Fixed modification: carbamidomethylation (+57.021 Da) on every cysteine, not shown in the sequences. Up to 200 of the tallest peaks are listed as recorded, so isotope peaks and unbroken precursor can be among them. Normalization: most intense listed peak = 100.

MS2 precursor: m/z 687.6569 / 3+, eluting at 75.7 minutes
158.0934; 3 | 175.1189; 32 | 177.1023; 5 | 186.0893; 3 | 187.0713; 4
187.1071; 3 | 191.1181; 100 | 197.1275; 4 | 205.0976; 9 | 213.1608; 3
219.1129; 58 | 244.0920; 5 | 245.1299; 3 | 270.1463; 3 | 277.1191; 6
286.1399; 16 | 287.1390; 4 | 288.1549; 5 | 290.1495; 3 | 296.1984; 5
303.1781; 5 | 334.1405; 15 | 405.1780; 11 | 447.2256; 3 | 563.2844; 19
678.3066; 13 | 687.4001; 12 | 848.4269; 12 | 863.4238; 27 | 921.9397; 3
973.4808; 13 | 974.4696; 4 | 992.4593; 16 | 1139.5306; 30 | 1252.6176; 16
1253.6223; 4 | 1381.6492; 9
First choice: AFADAGFELFEGKDASTER
Estimated probability: 99%
Modified residues: none | Elemental formula: C91H133N23O32 | Monoisotopic mass: 2059.9487 Da | Observed mass: 2059.949 Da | Stretches of unproven order: A1-F2, A5-F7, G12-K13, A15-E18
Fragment ions: 158.0934: y1-NH3, 175.1189: y1, 177.1023: int(GF-CO), 187.0713: int(AD), 191.1181: a2, 205.0976: int(GF), 219.1129: b2, 244.0920: int(DAG), 277.1191: int(FE), 287.1390: y2-NH3, 290.1495: b3, 334.1405: int(FAD), 405.1780: b4, 447.2256: int(GFEL), 563.2844: y5, 678.3066: y6, 863.4238: y8, 921.9397: y17++, 992.4593: y9, 1139.5306: y10, 1252.6176: y11, 1253.6223: y11 isotope, 1381.6492: y12

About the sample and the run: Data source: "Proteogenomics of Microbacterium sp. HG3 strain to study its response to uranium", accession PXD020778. Material from Microbacterium sp. was analysed. Protein cleavage by trypsin. The instrument was Q Exactive HF.